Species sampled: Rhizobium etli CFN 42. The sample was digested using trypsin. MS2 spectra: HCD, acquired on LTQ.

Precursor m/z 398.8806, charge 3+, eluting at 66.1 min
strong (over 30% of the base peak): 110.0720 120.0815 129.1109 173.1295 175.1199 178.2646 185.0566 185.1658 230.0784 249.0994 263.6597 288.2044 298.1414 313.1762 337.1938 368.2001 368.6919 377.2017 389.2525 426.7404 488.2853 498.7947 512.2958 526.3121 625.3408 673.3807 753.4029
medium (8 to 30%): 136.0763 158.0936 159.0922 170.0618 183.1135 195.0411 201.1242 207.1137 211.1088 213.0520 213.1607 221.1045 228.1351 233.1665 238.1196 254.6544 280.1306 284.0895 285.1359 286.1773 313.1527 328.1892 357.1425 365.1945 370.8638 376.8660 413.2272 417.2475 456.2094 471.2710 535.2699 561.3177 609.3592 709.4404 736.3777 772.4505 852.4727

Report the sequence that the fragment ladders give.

Precursor (3+) at m/z 398.8806: neutral mass 1193.620 Da.

The y series is read from the C-terminus and starts from water plus a proton (19.018):
y1 175.1199: +156.1021 = R
y2 288.2044: +113.0845 = L/I
y3 417.2475: +129.0431 = E
y4 488.2853: +71.0378 = A
y5 625.3408: +137.0555 = H
y6 753.4029: +128.0621 = Q
y7 852.4727: +99.0698 = V
Gap between the last y ion and the whole peptide (MH+): 342.15 = a gap that this step does not resolve

Partial sequence: [342.15]VQHAELR. L is written for L/I.

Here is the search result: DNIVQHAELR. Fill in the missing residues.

- DNI: calculated 342.154, observed 342.15
Calculated mass 1193.615 Da; observed 1193.620 Da.

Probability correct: 99%
What each peak is:
110.0720,immonium H
158.0936,y1-NH3
175.1199,y1
185.1658,int(IV-CO)
213.0520,b2-NH3
213.1607,int(IV)
228.1351,int(NI)
230.0784,b2
288.2044,y2
313.1762,y5^2+
365.1945,int(VQH)
368.2001,y6-H2O^2+
368.6919,y6-NH3^2+
377.2017,y6^2+
417.2475,y3
426.7404,y7^2+
488.2853,y4
625.3408,y5
736.3777,y6-NH3
753.4029,y6
852.4727,y7
Probable second peptide in the scan: M(+15.99)GSEVFHTLR, charge 3, m/z 398.20; its peaks: y3 389.2525, y4 526.3121, y5 673.3807, y6 772.4505